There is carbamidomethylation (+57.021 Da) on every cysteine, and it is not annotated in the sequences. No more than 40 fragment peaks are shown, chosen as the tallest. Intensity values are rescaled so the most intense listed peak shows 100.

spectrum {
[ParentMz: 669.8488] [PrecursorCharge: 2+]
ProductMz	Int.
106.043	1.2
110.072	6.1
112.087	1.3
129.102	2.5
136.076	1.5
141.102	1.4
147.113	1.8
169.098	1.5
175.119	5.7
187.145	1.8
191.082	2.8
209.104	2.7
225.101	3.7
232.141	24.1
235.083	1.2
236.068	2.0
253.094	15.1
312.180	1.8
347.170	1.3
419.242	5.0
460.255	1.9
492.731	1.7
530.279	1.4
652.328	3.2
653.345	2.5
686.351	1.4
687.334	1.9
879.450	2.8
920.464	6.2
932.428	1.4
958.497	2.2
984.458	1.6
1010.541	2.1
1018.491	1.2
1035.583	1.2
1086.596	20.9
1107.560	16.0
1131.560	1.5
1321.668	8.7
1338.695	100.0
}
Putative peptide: YVRPHPELN[Deamidated]GR - 0.99
Mods: deamidation on N9; Molecular formula: C59H91N19O17; Calculated mass: 1337.6840 Da; Error: -0.7 ppm; Matched intensity: 67%; Species: Streptomyces rimosus; Observed mass: 1337.683 Da; Order not shown by the fragments: Y1-R3, P4-H5, P6-E7
Marked peaks:
- imm. H, 110.072
- imm. R-NH3, 112.087
- imm. Y, 136.076
- y1, 175.119
- y2, 232.141
- y3, 347.170
- b3, 419.242
- y4, 460.255
- y9-NH3++, 530.279
- b5, 653.345
- y6, 686.351
- b7, 879.450
- y8, 920.464
- b9, 1107.560
- precursor, 1338.695

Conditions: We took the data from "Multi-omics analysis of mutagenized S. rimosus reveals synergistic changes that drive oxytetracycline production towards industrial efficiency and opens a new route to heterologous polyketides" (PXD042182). Sample from Streptomyces rimosus subsp. rimosus. Experimental condition: material: cells. The proteins had been digested by trypsin. MS instrument: Q Exactive HF. Multiply charged fragments may be listed at their singly charged m/z, since the data were charge-deconvoluted.